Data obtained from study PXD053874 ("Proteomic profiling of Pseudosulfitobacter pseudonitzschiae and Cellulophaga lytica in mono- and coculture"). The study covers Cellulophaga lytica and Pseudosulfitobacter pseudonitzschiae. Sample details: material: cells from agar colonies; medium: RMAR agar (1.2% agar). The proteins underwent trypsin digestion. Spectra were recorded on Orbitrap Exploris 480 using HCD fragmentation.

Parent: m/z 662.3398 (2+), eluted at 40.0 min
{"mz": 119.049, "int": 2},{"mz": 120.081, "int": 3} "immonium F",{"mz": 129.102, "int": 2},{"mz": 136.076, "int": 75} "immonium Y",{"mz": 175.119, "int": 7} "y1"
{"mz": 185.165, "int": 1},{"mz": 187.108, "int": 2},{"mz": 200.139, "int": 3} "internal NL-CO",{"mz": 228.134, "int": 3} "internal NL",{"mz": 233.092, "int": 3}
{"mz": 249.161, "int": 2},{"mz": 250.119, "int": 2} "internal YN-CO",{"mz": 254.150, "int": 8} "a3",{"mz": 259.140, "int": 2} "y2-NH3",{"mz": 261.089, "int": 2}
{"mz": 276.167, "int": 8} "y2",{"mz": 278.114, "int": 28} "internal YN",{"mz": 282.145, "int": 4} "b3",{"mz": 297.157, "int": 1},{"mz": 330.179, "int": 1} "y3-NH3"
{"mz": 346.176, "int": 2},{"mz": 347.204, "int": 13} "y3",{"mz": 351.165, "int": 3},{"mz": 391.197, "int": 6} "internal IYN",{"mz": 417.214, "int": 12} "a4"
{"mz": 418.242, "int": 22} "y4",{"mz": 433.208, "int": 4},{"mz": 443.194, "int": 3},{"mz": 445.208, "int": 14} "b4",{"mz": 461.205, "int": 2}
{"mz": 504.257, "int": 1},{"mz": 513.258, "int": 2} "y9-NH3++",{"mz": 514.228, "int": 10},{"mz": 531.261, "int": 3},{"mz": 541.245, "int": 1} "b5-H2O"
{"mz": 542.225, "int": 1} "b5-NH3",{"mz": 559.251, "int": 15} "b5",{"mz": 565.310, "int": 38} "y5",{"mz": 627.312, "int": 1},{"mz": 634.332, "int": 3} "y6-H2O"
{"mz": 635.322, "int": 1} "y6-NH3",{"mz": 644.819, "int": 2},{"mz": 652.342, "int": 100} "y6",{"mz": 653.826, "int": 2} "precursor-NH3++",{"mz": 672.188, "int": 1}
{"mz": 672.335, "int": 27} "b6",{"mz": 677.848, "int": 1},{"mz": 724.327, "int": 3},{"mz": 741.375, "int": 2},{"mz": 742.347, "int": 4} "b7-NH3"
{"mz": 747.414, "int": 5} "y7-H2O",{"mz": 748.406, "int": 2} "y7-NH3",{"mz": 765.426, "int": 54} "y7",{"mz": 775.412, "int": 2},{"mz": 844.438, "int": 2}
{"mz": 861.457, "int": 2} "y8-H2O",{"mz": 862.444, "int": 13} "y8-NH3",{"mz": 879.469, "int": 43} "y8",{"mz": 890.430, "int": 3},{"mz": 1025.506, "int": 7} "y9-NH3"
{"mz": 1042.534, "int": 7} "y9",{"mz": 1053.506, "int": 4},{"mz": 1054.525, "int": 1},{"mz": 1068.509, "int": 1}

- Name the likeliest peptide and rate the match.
  (pyro)-QGIYNLSFAATR
Posterior probability: 99%
Could also be: none

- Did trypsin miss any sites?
  Zero.

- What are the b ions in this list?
  b3, b4, b5 and b6.